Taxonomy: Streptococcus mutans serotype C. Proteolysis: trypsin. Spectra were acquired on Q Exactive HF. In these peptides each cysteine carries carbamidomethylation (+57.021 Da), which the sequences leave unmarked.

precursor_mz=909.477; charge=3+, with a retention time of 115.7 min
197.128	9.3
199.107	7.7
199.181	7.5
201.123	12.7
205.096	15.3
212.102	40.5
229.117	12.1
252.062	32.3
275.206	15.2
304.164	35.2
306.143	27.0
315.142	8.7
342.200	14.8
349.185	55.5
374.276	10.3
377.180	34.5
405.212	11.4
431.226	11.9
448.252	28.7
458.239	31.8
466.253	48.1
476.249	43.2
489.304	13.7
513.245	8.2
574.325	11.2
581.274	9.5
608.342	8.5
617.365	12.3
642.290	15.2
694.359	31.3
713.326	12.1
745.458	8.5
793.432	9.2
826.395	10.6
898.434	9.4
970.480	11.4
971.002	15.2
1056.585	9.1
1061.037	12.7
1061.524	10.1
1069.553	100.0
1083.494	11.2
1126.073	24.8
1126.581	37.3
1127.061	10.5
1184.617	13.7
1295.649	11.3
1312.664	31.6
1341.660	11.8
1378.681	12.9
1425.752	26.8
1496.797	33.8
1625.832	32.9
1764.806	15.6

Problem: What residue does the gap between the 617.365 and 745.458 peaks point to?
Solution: The peaks are 128.093 apart, matching lysine (K) with residue mass 128.095.

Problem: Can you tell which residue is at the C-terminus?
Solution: Lysine, symbol K.

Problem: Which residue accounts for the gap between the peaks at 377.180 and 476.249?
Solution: The match is valine (V): gap 99.069, residue mass 99.068.

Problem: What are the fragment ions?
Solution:
275.206	y2 +KK
374.276	y3 +V
489.304	y4 +D
617.365	y5 +Q
745.458	y6 +K
1184.617	y9 +EFY
1312.664	y10 +Q
1425.752	y11 +L
1496.797	y12 +A
1625.832	y13 +E
970.480	y15^2+ +WQ
1069.553	y17^2+ +PT
1126.073	y18^2+ +I
377.180	b4
476.249	b5 +V
1295.649	y10-NH3
1061.037	y17-NH3^2+
212.102	b3-H2O
458.239	b5-H2O
349.185	a4
448.252	a5
199.107	internal PT
205.096	internal GF
304.164	internal GFV
306.143	internal TGF
315.142	internal WQ
405.212	internal TGFV
513.245	internal PTWQ
713.326	internal PTWQEA
1126.581	y18^2+ isotope

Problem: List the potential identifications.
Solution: ATGFVIPTWQEALQEFYKQDVKK 0.99

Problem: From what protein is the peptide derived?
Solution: dTDP-4-dehydrorhamnose reductase (rmlD, O33664), residues 262 to 284 (other genes whose proteins hold it: 1).

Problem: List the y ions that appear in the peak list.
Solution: y2, y3, y4, y5, y6, y9, y10, y11, y12, y13, y15, y17 and y18.

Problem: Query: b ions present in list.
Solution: b4 and b5.

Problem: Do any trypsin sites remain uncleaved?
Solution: 2, on the C-terminal side of K18 and K22.